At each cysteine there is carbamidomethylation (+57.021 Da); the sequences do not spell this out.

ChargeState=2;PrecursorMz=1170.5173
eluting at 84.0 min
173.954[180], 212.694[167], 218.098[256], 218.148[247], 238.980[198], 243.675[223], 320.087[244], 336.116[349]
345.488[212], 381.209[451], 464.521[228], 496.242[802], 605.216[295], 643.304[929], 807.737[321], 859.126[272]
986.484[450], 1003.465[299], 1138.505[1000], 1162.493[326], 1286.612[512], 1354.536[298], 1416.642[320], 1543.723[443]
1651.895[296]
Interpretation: YGDM(+15.99)ADKQETAQTEIFDYAK
Match confidence: 90%
Molecular formula: C101H150N24O38S
Theoretical neutral mass: 2339.0264 Da
Mass error: -2.7 ppm
Share of listed intensity explained: 68%
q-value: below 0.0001
Organism: Mytilus edulis
Precursor neutral mass: 2339.020 Da
Order taken from the database: Y1-D3, M4-K7, Q8-E9, T10-Q12, T13-I15, A19-K20
Ions assigned: 1138.505 -> parent-CH4SO^2 | 643.304 -> y5 | 496.242 -> y4 | 1286.612 -> y11 | 381.209 -> y3 | 986.484 -> y8 | 1543.723 -> y13 | 336.116 -> b3 | 1162.493 -> b11-CH4SO | 1354.536 -> b12 | 605.216 -> b6-CH4SO | 218.148 -> y2 | 320.087 -> GDM(+15.99) internal

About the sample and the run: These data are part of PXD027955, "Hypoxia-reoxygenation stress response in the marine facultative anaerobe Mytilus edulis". The sample analysed here came from Mytilus edulis. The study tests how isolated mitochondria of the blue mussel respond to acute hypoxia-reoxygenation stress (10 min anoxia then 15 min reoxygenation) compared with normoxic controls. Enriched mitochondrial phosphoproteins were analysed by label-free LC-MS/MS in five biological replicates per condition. Digestive gland mitochondria; Pro-Q Diamond phosphoprotein enrichment; short SDS-PAGE, in-gel reduction, alkylation, trypsin digestion, StageTip cleanup; nano-LC reversed phase ESI-MS/MS on Q Exactive Plus, label-free. Conditions of this sample: material: digestive gland mitochondria; extract: phosphoprotein enrichment; treatment: normoxic control. Digestion protease: trypsin.